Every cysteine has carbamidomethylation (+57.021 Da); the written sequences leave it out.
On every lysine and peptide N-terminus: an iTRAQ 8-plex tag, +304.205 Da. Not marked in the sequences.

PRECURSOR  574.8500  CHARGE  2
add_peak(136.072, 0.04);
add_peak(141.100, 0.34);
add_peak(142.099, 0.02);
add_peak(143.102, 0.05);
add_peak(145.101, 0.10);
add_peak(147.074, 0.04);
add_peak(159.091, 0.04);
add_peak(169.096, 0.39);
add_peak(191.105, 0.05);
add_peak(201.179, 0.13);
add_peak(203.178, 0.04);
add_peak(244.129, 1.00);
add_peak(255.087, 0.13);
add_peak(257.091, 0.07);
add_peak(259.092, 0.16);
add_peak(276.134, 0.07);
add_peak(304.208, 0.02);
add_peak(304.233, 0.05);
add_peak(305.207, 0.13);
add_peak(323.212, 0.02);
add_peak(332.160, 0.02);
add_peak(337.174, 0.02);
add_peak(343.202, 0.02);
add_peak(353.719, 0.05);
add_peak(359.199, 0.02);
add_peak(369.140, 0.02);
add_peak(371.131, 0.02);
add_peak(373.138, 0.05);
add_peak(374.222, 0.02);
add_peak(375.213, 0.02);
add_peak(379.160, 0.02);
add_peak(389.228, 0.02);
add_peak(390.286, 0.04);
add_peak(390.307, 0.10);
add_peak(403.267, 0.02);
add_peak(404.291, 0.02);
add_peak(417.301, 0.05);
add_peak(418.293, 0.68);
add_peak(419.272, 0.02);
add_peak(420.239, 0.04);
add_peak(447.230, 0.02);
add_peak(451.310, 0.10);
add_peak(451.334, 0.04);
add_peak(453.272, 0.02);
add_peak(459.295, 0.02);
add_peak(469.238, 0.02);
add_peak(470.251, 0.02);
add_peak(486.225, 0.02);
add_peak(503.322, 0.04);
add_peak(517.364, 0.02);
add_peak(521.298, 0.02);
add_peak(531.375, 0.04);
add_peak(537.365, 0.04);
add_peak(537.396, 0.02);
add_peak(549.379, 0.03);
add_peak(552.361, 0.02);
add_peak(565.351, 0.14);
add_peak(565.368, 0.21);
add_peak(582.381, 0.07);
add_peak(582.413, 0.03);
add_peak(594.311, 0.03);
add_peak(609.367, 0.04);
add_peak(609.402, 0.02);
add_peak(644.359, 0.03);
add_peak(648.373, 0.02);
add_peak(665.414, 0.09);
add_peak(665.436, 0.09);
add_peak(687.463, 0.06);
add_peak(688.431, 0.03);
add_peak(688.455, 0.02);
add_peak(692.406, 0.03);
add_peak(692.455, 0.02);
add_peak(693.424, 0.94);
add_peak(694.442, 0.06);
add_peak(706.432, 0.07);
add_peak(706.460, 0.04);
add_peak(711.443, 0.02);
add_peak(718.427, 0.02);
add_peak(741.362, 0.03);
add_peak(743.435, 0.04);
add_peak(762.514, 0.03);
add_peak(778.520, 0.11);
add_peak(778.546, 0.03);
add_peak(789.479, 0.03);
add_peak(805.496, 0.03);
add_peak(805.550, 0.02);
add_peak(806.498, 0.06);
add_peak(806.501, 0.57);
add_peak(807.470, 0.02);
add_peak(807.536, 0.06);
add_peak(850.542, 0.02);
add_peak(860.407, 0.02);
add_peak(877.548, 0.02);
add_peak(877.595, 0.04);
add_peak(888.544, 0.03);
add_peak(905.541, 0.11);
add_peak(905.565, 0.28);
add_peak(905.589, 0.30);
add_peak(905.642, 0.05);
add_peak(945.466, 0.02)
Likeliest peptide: IFQLVPAG
Estimated probability: 0.98
Other contenders: none found
Chemical formula: C48[13C]7H89N12[15N]O13
Monoisotopic mass: 1147.6908 Da
Mass error: -4.7 ppm
Observed mass: 1147.685 Da
Order not shown by the fragments: A7-G8
Peaks accounted for:
141.10 → int(PA-CO)
147.07 → y(2)+
169.10 → int(PA)
244.13 → y(3)+
276.13 → int(FQ)
343.20 → y(4)+
390.31 → a(1)+
418.29 → b(1)+
537.37 → a(2)+
565.37 → b(2)+
665.44 → a(3)+
693.42 → b(3)+
789.48 → b(4)-NH3+
806.50 → b(4)+
888.54 → b(5)-NH3+
905.57 → b(5)+

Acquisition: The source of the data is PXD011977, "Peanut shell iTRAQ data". Species of origin: Arachis hypogaea. Sample conditions: run type: fraction series; material: shell; extract: high-pH reversed-phase peptide fraction; itraq channels: mixed treatment conditions. Enzyme: trypsin. Acquisition was done on TripleTOF 5600.